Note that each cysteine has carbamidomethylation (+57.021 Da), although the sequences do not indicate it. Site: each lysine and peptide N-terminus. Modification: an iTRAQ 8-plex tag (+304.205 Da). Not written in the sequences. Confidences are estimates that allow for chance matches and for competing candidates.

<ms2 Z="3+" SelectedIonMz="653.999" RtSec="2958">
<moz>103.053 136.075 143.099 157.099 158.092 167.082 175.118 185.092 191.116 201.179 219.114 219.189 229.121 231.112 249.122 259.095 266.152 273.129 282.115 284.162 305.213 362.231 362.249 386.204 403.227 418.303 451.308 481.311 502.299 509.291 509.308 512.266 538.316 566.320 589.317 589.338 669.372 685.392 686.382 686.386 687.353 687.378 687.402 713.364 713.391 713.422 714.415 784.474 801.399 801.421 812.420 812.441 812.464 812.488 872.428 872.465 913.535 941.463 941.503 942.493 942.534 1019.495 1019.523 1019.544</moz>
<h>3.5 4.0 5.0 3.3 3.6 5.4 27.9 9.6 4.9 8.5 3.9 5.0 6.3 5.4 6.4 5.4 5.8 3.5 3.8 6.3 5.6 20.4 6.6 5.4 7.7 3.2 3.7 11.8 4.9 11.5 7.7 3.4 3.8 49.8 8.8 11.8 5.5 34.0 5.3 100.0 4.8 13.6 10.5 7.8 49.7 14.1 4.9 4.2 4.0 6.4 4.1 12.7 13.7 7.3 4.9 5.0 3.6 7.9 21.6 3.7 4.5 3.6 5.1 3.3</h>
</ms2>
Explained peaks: 175.118 y1 +R, 403.227 y3 +LD, 502.299 y4 +V, 589.338 y5 +S, 686.382 y6 +P, 801.421 y7 +D, 1019.523 y9 +FA, 362.231 b1 +G, 509.308 b2 +F, 566.320 b3 +G, 713.391 b4 +F, 812.464 b5 +V, 941.503 b6 +E, 158.092 y1-NH3, 386.204 y3-NH3, 481.311 a2, 266.152 int(PSV-H2O), 284.162 int(PSV), 305.213 whole tag
Proposed sequence: GFGFVEFADPSVLDR
Confidence: high, 99%
Molecular formula: C84[13C]7H134N21[15N]O26
Calculated monoisotopic mass: 1959.0045 Da
Cleavages seen: 12 of 14
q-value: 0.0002
From protein: RRM domain-containing protein (Ahy_A09g043050, A0A445BHD0)
Location: 48-62
Precursor neutral mass: 1958.975 Da
Residues the ladder does not order: F7-A8, L13-D14

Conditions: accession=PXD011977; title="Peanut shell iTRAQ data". Biological source: Arachis hypogaea. Sample details: run type: fraction series; material: shell; extract: high-pH reversed-phase peptide fraction; itraq channels: mixed treatment conditions. The enzyme used for digestion was trypsin. The instrument in this experiment was TripleTOF 5600.